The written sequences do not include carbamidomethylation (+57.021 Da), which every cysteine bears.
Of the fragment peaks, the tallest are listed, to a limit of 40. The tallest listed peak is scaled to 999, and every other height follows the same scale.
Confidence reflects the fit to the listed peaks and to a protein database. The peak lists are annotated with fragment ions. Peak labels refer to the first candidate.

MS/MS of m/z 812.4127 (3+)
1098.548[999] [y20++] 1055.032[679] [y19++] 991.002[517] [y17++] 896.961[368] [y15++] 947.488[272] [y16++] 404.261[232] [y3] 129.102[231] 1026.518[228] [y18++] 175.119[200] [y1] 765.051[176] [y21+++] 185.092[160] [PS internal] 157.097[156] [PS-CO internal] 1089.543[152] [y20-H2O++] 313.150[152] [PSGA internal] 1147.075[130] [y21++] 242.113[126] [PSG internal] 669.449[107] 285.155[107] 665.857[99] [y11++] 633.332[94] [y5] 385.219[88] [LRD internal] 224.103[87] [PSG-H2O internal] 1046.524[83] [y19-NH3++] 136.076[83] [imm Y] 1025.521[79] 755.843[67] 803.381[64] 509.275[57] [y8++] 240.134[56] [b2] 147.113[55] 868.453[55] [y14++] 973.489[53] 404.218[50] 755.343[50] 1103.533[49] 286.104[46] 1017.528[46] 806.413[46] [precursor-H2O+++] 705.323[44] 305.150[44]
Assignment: (carb)-VPSGASTGIYEALELRDNDKTR (0.99)
Modified residues: carbamylation on the N-terminus; Elemental formula: C102H167N31O38; Mass error: +3.1 ppm; Matched intensity: 83%; Protein's organism: Homo sapiens; Measured neutral mass: 2434.216 Da

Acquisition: Sample organism: Homo sapiens. Conditions of this sample: clinical group: histologically normal; time: adult; material: natural killer cells; extract: basic reversed-phase peptide fractionation; method: basic reversed-phase fractionation, LTQ Orbitrap Elite; fraction: 10. Ions fragmented via HCD.